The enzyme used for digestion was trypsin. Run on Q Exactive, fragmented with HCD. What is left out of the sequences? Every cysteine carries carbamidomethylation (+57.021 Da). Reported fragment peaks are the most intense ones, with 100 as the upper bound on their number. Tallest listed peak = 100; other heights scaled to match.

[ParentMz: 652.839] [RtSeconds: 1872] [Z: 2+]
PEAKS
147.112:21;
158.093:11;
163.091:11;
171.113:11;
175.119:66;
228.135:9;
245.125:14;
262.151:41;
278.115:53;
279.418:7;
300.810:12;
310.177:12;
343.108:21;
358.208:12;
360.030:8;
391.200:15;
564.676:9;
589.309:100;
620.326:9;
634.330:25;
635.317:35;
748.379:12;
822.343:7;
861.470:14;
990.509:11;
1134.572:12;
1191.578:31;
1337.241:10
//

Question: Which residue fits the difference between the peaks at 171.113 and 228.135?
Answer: Peak-to-peak difference 57.022; matches glycine (G), residue mass 57.021.

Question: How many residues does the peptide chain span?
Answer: 12 residues.

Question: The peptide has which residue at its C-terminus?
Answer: That is lysine (K).

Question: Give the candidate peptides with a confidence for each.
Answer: IGGSEIQEESKK 0.99

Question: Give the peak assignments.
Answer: 1191.58 is y11, 147.11 is y1, 861.47 is y7, 1134.57 is y10, 748.38 is y6, 171.11 is b2, 990.51 is y8, 620.33 is y5, 228.14 is b3